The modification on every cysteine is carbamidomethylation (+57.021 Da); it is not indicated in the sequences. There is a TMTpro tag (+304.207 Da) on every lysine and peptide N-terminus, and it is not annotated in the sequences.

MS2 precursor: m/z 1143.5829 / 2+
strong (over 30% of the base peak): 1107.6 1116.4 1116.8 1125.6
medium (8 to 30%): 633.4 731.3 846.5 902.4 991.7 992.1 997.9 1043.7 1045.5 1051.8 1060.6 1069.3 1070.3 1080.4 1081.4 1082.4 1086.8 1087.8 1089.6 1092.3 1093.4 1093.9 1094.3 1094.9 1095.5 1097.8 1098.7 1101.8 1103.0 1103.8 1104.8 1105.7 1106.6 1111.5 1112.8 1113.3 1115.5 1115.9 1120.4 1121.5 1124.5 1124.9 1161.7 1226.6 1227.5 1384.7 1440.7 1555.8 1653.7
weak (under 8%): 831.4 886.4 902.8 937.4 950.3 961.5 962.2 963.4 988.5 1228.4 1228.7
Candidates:
* AEQPTAGTPAPDDALVADSR (prob. 90%)
Chemical formula: C90[13C]7H157N25[15N]2O36 | Share of listed intensity explained: 19% | Neutral mass: 2285.151 Da
Fragment ions: 1060.6 -> b_8, 1226.6 -> y_12, 1653.7 -> y_17, 1111.5 -> y_11-H2O, 1384.7 -> y_14, 731.3 -> y_7, 1440.7 -> b_12, 633.4 -> b_3, 1555.8 -> b_13, 846.5 -> y_8, 902.4 -> b_6, 1227.5 -> y_12+i, 961.5 -> y_9, 831.4 -> b_5

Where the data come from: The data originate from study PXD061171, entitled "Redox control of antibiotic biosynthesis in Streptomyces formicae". Material from Streptomyces formicae was analysed. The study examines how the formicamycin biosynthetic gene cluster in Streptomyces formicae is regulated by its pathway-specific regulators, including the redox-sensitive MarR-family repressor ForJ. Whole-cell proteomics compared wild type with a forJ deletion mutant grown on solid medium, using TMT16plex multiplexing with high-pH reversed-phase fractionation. Experimental condition: material: whole-cell biomass; medium: SFM agar; time: 5 days growth. Proteolysis was carried out with trypsin. Spectra from Orbitrap Eclipse, fragmentation method CID. Fragment masses are of low resolution, good to about 0.5 m/z.